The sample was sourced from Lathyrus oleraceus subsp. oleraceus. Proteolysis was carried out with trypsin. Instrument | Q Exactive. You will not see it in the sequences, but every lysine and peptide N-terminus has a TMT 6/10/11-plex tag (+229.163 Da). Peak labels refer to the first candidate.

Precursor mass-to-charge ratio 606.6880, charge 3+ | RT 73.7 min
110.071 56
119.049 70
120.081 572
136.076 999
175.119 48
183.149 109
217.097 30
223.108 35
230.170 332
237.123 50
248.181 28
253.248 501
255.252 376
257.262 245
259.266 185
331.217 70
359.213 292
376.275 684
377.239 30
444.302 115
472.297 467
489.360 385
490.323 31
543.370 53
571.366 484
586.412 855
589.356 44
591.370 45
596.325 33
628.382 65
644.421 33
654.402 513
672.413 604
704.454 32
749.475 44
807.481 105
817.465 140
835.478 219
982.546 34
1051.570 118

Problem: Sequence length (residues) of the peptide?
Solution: Number of residues: 11.

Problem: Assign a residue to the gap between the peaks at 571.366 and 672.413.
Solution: Observed 101.047, residue mass 101.048, matched to threonine (T).

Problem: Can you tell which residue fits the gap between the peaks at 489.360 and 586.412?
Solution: The gap is 97.052, which matches proline (P), residue mass 97.053.

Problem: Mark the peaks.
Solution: 376.275 y1 | 489.360 y2 | 586.412 y3 | 749.475 y4 | 359.213 b1 | 472.297 b2 | 571.366 b3 | 672.413 b4 | 835.478 b5 | 982.546 b6 | 654.402 b4-H2O | 817.465 b5-H2O | 1051.570 b7-H2O | 331.217 a1 | 444.302 a2 | 543.370 a3 | 644.421 a4 | 807.481 a5 | 120.081 imm(F) | 136.076 imm(Y) | 230.170 whole tag

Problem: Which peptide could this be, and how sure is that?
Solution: ELVTYFSYPIK [0.99]

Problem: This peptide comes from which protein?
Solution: Naringenin,2-oxoglutarate 3-dioxygenase (KIW84_043023, A0A9D4XGB9, Pisum sativum), residues 130 to 140.

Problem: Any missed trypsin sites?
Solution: Missed sites: 0.

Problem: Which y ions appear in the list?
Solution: y1, y2, y3 and y4.

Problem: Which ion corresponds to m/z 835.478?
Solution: m/z 835.478 corresponds to b5, i.e. the first 5 residues (ELVTY), charge 1+.